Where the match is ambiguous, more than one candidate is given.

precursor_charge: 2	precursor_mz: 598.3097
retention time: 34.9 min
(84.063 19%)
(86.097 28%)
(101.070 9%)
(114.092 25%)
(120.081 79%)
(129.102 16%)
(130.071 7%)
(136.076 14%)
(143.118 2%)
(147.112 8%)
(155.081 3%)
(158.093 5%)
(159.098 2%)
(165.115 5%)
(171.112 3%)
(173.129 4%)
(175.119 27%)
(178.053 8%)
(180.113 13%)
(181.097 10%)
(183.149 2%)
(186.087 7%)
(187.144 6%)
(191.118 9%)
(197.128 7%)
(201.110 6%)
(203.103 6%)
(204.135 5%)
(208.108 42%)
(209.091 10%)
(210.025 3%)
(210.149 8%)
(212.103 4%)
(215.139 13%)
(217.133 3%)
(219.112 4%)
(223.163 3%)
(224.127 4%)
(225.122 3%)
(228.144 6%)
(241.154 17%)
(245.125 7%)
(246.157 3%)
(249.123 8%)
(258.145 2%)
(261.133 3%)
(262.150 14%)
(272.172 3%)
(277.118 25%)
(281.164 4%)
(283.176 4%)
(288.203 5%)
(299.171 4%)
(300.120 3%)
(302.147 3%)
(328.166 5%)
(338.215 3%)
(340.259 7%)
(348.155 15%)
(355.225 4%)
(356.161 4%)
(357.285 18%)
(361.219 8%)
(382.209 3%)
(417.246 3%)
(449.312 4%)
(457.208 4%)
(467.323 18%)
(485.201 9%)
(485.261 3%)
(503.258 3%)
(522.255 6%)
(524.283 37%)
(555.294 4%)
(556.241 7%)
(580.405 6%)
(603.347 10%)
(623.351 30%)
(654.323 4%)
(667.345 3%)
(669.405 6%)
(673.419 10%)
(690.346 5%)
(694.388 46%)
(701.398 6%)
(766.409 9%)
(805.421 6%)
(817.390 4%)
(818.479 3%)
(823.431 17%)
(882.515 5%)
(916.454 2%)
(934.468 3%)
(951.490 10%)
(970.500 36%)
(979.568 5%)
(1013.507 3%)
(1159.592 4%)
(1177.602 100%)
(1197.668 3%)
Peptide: QPFEAVYVSR (very high)
Mods: none
Precursor error: +1.3 ppm
Protein match: Prolyl endopeptidase (LOC112289886, A0A2K1JRJ6)
Protein positions: 520-529
What each peak is:
101.070  a1
120.081  imm F
136.076  imm Y
143.118  int(AV-CO)
158.093  y1-NH3
171.112  int(AV)
175.119  y1
208.108  b2-H2O
209.091  b2-NH3
245.125  y2-NH3
249.123  int(FE-CO)
262.150  y2
277.118  int(FE)
348.155  int(FEA)
356.161  b3-NH3
361.219  y3
485.201  b4-NH3
524.283  y4
556.241  b5-NH3
623.351  y5
654.323  b6-H2O
694.388  y6
805.421  y7-H2O
817.390  b7-H2O
823.431  y7
916.454  b8-H2O
934.468  b8
970.500  y8
Further peaks fit a co-eluting peptide: EIGQYSVEIR (2+, m/z 597.31): y2 288.203, y3 417.246, y5 603.347, y6 766.409, y8 951.490

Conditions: Cleaved with trypsin. Tandem mass spectra were obtained on Q Exactive.